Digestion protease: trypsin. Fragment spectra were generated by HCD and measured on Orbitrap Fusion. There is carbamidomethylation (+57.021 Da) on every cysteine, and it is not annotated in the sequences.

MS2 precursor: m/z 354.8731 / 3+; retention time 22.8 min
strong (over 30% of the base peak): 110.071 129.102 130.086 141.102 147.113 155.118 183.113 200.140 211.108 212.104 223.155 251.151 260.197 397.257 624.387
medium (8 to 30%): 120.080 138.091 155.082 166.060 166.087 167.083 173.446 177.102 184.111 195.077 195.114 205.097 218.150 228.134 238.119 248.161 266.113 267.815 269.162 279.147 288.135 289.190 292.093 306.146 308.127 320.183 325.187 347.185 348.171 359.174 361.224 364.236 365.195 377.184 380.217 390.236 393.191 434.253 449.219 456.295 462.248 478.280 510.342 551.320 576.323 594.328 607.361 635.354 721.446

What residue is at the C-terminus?
Lysine [K].

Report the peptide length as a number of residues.
The peptide is 9 residues long.

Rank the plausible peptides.
NLNPNIHLK - secure

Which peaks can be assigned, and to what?
| m/z | ion |
|---|---|
| 110.07 | Imm-H |
| 129.10 | y1-H2O |
| 130.09 | y1-NH3 |
| 147.11 | y1 |
| 200.14 | a2 |
| 211.11 | b2-NH3 |
| 228.13 | b2 |
| 260.20 | y2 |
| 325.19 | internal LNP |
| 361.22 | y6++ |
| 364.24 | internal IHL |
| 365.20 | internal NIH |
| 397.26 | y3 |
| 462.25 | internal PNIH |
| 478.28 | internal NIHL |
| 510.34 | y4 |
| 607.36 | y5-NH3 |
| 624.39 | y5 |
| 721.45 | y6 |

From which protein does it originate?
Alanine racemase (alr, Q8RGA2), residues 112 to 120.

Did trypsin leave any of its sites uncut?
It has none.

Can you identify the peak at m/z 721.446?
Ion y6 is the peak at m/z 721.446: the last 6 residues (PNIHLK), charge 1+.